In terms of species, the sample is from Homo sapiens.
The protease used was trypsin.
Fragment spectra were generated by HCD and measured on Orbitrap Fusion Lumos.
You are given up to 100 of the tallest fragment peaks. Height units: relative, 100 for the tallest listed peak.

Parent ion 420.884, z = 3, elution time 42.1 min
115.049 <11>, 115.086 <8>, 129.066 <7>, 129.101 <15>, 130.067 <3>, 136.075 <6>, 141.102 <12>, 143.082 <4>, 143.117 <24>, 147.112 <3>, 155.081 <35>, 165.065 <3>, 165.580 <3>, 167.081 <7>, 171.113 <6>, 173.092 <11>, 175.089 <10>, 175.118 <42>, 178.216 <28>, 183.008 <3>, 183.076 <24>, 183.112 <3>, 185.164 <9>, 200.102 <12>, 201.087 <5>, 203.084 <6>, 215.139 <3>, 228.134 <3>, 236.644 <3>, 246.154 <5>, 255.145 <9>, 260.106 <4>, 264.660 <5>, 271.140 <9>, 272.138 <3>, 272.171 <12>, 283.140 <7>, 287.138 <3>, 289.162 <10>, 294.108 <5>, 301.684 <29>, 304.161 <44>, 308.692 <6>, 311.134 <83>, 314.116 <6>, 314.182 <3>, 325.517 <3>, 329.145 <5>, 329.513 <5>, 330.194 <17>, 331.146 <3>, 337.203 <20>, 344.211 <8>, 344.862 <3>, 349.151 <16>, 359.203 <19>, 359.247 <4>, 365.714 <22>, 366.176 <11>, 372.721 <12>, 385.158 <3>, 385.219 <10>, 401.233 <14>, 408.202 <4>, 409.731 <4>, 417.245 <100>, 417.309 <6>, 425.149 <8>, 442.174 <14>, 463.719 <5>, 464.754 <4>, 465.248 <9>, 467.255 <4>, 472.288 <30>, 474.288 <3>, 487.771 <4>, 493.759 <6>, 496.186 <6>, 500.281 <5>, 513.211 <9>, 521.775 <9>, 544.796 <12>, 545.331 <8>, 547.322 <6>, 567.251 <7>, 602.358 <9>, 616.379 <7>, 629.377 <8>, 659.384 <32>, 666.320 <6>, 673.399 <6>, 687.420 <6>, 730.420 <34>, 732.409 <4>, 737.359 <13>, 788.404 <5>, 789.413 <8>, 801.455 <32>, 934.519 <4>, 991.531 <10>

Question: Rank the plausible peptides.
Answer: EAQMAAK[GG]LER
Estimated confidence: very high

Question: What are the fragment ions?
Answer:
internal-AA-CO	115.086
internal-AA	143.082
a2	173.092
internal-MA-CO	175.089
y1	175.118
b2-H2O	183.076
internal-AQ	200.102
b2	201.087
internal-MA	203.084
internal-QM	260.106
y2-NH3	287.138
y2	304.161
b3-H2O	311.134
internal-AK[GG]	314.182
b3	329.145
y4^2+	330.194
internal-AQM	331.146
y5^2+	365.714
internal-AAK[GG]	385.219
y6^2+	401.233
y3	417.245
b4-H2O	442.174
b5-H2O	513.211
y8-H2O^2+	521.775
y4	659.384
y5	730.420
y6	801.455

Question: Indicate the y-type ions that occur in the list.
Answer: y1, y2, y3, y4, y5 and y6.

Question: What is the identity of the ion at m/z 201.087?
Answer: Ion: b2. m/z: 201.087. Corresponds to the first 2 residues (EA), charge 1+.